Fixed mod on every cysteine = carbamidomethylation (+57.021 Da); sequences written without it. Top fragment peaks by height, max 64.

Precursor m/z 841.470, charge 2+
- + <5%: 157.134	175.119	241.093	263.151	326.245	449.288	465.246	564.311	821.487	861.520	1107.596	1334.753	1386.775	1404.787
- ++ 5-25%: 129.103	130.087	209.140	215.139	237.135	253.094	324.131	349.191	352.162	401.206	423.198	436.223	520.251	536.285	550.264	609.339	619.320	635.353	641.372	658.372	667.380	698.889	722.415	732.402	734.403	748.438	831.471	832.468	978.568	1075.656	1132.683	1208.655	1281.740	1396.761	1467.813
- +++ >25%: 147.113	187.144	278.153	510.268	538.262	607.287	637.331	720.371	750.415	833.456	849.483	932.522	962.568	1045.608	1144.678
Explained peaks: 147.113: y1 | 278.153: y2 | 349.191: y3 | 436.223: y4 | 550.264: y5 | 607.287: y6 | 720.371: y7 | 833.456: y8 | 932.522: y9 | 1045.608: y10 | 1144.678: y11 | 1281.740: y12 | 641.372: y12++ | 1396.761: y13 | 698.889: y13++ | 1467.813: y14 | 734.403: y14++ | 215.139: b2 | 401.206: b4 | 538.262: b5 | 637.331: b6 | 750.415: b7 | 849.483: b8 | 962.568: b9 | 1075.656: b10 | 1132.683: b11 | 667.380: b13++ | 1404.787: b14 | 129.103: y1-H2O | 130.087: y1-NH3 | 520.251: b5-H2O | 619.320: b6-H2O | 732.402: b7-H2O | 831.471: b8-H2O | 658.372: b13-H2O++ | 1386.775: b14-H2O | 187.144: a2 | 510.268: a5 | 609.339: a6 | 722.415: a7 | 821.487: a8 | 832.468: precursor-H2O++ | 209.140: int(HV-CO) | 237.135: int(HV) | 253.094: int(DH) | 324.131: int(ADH) | 326.245: int(LVI) | 352.162: int(DHV) | 423.198: int(ADHV) | 449.288: int(HVLV) | 465.246: int(DHVL)
Possible sequences:
1. TIADHVLVIIGNSAMK 99%
Modified residues: none; Chemical formula: C74H128N20O22S; Calculated mass: 1680.9233 Da; Intensity explained: 94%; Backbone bonds with an ion: 14 of 15; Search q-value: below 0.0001; Precursor neutral mass: 1680.925 Da; Stretches of unproven order: T1-I2

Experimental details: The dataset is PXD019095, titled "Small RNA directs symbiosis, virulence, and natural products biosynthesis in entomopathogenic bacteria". The sample derives from Photorhabdus laumondii. Protease used: trypsin. Data acquired on Q Exactive.